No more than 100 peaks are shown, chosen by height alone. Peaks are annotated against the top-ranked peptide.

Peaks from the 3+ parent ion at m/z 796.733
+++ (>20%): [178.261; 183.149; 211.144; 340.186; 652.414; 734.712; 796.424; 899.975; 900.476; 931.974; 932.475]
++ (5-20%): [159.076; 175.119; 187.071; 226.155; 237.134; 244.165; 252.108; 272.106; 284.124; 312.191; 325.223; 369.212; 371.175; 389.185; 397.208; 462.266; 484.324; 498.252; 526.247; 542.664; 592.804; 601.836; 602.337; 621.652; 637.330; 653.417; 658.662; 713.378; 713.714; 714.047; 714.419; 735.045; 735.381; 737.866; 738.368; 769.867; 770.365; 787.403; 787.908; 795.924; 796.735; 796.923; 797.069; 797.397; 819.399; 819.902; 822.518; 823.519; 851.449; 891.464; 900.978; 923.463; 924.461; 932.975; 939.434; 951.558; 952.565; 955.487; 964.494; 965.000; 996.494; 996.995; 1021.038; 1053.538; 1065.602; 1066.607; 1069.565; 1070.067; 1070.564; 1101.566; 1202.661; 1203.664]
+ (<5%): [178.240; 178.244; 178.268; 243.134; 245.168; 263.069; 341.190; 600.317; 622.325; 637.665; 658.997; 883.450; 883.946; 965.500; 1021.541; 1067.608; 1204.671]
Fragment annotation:
159.076  a2
175.119  y1
187.071  b2
284.124  b3
325.223  internal PKV
340.186  internal Q(deam)PL
341.190  internal Q(deam)PL isotope
369.212  a4
397.208  b4
462.266  y4
498.252  a5
526.247  b5
734.712  y19³⁺
735.045  y19³⁺ isotope
735.381  y19³⁺ 2nd isotope
737.866  y13-CH4SO²⁺
738.368  y13-CH4SO²⁺ isotope
769.867  y13²⁺
770.365  y13²⁺ isotope
787.403  y14-CH4SO²⁺
787.908  y14-CH4SO²⁺ isotope
796.735  precursor³⁺
797.069  precursor³⁺ isotope
797.397  precursor³⁺ 2nd isotope
819.399  y14²⁺
819.902  y14²⁺ isotope
851.449  y15-CH4SO²⁺
883.450  y15²⁺
883.946  y15²⁺ isotope
899.975  y16-CH4SO²⁺
900.476  y16-CH4SO²⁺ isotope
900.978  y16-CH4SO²⁺ 2nd isotope
923.463  y16-NH3²⁺
931.974  y16²⁺
932.475  y16²⁺ isotope
932.975  y16²⁺ 2nd isotope
955.487  y8-H2O
964.494  y17-CH4SO²⁺
965.000  y17-CH4SO²⁺ isotope
965.500  y17-CH4SO²⁺ 2nd isotope
996.494  y17²⁺
996.995  y17²⁺ isotope
1053.538  y9-NH3
1069.565  y19-CH4SO²⁺
1070.067  y19-CH4SO²⁺ isotope
1070.564  y19-CH4SO²⁺ 2nd isotope
1101.566  y19²⁺
Sequences that fit: {"GQ(deam)PLEPKVYTM(ox)GPPREELSSR": 0.90}
Chemical formula: C103H166N28O35S; Monoisotopic mass: 2387.1791 Da; Share of listed intensity explained: 57%; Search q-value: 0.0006; Precursor neutral mass: 2387.177 Da

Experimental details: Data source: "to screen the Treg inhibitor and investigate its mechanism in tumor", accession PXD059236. The sample is from Homo sapiens. Recorded for this sample: strain: HEK293T expressing RUNX1-Clu-Myc; genotype: overexpression of RUNX1-Clu-Myc; treatment: MG132 then Lanatoside C; dose: MG132 5 µM; time: MG132 1 h, then Lanatoside C 6 h. Proteins were cut into peptides with trypsin. MS2 spectra: HCD, acquired on Orbitrap Fusion Lumos.